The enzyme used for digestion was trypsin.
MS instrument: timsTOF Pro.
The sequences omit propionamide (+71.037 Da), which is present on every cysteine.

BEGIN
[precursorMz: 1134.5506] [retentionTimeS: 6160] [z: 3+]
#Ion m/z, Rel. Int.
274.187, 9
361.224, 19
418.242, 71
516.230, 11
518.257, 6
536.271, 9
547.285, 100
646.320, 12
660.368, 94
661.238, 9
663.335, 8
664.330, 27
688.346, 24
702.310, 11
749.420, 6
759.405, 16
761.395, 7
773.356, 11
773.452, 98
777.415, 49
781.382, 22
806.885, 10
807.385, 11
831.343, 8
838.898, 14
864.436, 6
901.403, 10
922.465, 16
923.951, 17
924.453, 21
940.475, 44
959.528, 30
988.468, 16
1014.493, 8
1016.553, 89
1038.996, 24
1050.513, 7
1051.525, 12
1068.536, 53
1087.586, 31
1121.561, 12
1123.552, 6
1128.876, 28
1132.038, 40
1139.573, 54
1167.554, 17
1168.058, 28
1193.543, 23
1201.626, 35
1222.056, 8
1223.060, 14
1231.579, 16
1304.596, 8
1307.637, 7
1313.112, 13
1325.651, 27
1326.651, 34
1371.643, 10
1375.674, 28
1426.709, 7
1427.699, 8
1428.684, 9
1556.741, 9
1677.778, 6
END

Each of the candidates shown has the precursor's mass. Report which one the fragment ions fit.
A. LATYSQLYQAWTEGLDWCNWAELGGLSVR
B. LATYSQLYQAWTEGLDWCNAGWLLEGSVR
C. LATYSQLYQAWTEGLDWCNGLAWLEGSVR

B, i.e. LATYSQLYQAWTEGLDWCNAGWLLEGSVR.

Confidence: 99%
Matched peaks: y2 at 274.19, y3 at 361.22, y4 at 418.24, b5-H2O at 518.26, b5 at 536.27, y5 at 547.29, b6-H2O at 646.32, y6 at 660.37, b6 at 664.33, y12²⁺ at 688.35, a7 at 749.42, b7-H2O at 759.41, y7 at 773.45, b7 at 777.42, y13²⁺ at 781.38, y14²⁺ at 838.90, b8-H2O at 922.47, y16²⁺ at 923.95, y16²⁺ M+1 at 924.45, b8 at 940.48, y8 at 959.53, y17²⁺ at 988.47, y9 at 1016.55, y18²⁺ at 1039.00, b9-H2O at 1050.51, b9 at 1068.54, y10 at 1087.59, b10-H2O at 1121.56, precursor-NH3³⁺ at 1128.88, y19²⁺ at 1132.04, b10 at 1139.57, y20²⁺ at 1167.55, y20²⁺ M+1 at 1168.06, y11 at 1201.63, y21-NH3²⁺ at 1223.06, y21²⁺ at 1231.58, y22-NH3²⁺ at 1304.60, b11-H2O at 1307.64, y22²⁺ at 1313.11, b11 at 1325.65, b11 M+1 at 1326.65, y12 at 1375.67, b12 at 1426.71